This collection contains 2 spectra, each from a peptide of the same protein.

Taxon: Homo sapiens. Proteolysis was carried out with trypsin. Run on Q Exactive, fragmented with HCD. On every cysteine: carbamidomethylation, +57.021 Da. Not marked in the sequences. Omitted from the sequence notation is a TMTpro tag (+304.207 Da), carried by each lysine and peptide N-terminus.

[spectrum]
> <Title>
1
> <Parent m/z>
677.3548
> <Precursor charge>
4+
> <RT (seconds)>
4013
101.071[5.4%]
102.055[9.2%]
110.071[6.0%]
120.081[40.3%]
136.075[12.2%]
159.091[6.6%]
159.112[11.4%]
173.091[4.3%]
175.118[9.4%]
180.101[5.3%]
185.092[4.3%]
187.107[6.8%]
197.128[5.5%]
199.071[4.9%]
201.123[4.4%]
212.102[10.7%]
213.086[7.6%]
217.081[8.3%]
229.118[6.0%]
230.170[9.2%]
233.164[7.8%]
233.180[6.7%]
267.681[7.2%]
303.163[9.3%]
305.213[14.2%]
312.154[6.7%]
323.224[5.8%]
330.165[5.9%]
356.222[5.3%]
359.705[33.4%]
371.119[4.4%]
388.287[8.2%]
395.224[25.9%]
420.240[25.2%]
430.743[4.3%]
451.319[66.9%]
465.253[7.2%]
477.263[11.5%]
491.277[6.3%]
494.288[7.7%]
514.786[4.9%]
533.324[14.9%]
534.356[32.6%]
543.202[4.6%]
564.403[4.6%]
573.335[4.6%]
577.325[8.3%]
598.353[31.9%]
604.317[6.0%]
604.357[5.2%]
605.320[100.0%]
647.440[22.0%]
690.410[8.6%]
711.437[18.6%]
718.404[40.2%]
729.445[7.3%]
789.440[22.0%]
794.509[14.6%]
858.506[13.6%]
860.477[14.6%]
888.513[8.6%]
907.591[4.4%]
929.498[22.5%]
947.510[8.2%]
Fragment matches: Imm-Q at 101.07; Imm-E at 102.06; Imm-F at 120.08; int(SV-CO) at 159.11; int(TA) at 173.09; int(SV) at 187.11; int(SE-H2O) at 199.07; int(VE-CO) at 201.12; int(SE) at 217.08; int(VE) at 229.12; cleaved tag at 305.21; int(VET-H2O) at 312.15; int(VET) at 330.17; y3^2 at 356.22; b1 at 420.24; y1 at 451.32; b2 at 477.26; y2-CH4SO at 534.36; a3 at 577.33; y2 at 598.35; b3 at 605.32; y3-CH4SO at 647.44; a4 at 690.41; y3 at 711.44; b4 at 718.40; b5 at 789.44; y4-CH4SO at 794.51; y4 at 858.51; b6 at 860.48; y5-CH4SO at 907.59; b7-H2O at 929.50; b7 at 947.51
ID: N[Deamidated]GQLAASVETAGDSELFLM[Oxidation]K, fairly high

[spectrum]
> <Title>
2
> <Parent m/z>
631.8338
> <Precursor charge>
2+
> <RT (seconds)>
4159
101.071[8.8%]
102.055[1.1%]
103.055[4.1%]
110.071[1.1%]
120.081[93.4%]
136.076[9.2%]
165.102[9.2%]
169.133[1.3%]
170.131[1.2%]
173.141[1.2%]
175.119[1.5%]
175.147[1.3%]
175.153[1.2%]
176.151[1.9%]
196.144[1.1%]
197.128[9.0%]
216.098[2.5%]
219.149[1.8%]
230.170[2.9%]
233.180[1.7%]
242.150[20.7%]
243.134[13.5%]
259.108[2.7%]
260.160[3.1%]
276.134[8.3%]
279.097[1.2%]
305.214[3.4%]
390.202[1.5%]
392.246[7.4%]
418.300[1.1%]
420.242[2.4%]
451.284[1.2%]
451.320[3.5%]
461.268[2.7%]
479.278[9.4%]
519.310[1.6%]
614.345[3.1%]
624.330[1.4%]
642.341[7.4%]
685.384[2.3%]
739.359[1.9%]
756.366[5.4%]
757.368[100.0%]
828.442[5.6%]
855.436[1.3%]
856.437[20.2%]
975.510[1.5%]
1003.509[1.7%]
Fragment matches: Imm-Q at 101.07; Imm-F at 120.08; Imm-Y at 136.08; y2-H2O at 242.15; y2-NH3 at 243.13; y2 at 260.16; int(FQ) at 276.13; int(YD) at 279.10; cleaved tag at 305.21; y3-NH3 at 390.20; b1 at 392.25; a2 at 451.28; b2-H2O at 461.27; b2 at 479.28; a3 at 614.35; b3-H2O at 624.33; b3 at 642.34; b4-H2O at 739.36; b4 at 757.37; a5 at 828.44; b5 at 856.44; a6 at 975.51; b6 at 1003.51
ID: SSYDVFQL, high

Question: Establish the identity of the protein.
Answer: Fascin (FSCN1, Q16658).

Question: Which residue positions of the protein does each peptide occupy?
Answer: NGQLAASVETAGDSELFLMK (360-379), SSYDVFQL (409-416).

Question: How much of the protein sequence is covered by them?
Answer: They cover 6% of the protein, 28 of its 493 residues.